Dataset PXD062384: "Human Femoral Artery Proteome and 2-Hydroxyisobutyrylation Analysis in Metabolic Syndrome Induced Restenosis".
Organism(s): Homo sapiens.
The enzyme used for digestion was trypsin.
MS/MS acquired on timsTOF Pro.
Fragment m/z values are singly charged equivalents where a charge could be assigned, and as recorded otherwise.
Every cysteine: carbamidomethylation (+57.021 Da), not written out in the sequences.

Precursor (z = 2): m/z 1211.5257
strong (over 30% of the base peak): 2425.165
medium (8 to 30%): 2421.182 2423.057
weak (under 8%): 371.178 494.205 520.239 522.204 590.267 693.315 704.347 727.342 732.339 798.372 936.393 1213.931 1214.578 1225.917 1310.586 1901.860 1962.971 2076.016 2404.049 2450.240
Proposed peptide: VN[+0.9840]FCPLPSEQCYQAPGGPEDR, 55%
Identified fragments: 727.342: y7 | 798.372: y8 +A | 522.204: b4 | 732.339: b6 +PL | 494.205: a4 | 704.347: a6